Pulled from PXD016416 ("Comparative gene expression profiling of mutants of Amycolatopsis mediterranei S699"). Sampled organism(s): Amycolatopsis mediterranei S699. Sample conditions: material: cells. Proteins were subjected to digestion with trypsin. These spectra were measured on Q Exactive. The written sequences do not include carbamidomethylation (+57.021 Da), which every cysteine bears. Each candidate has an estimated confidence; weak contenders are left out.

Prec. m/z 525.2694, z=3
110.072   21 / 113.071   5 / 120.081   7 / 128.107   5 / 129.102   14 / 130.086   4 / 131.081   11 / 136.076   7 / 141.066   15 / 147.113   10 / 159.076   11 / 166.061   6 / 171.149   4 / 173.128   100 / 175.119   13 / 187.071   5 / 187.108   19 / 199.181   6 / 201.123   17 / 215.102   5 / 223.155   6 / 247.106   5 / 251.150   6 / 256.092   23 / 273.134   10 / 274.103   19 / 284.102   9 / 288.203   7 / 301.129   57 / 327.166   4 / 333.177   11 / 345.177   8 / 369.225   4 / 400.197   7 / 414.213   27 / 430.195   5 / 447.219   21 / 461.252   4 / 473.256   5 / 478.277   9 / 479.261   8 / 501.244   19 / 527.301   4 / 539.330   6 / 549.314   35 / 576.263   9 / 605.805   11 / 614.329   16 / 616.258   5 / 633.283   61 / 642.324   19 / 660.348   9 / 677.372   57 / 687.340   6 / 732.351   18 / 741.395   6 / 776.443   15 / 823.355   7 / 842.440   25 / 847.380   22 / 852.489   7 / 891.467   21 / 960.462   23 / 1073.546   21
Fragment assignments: immonium H 110.072, y1-H2O 129.102, y1-NH3 130.086, immonium Y 136.076, y1 147.113, internal-GE-CO 159.076, a2 173.128, internal-GE 187.071, internal-DV-CO 187.108, b2 201.123, internal-DV 215.102, internal-HI-CO 223.155, internal-HI 251.150, internal-YH-CO 273.134, internal-YH 301.129, y3 333.177, internal-VYH 400.197, internal-YHI 414.213, y4-NH3 430.195, y4 447.219, internal-HILD 479.261, b4 501.244, y5 576.263, y11²⁺ 605.805, b5 614.329, y6-NH3 616.258, y6 633.283, y12²⁺ 687.340, y7 732.351, b7 842.440, y8 847.380, y9 960.462, y10 1073.546
Candidate: TVYHILDVGENGEK
Reliability: 99%
Mods: none
Molecular formula: C69H108N18O24
Matched intensity: 63%
Bond coverage: 11 of 13
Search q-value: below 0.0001
Observed mass: 1572.786 Da
Stretches of unproven order: T1-V2, G12-E13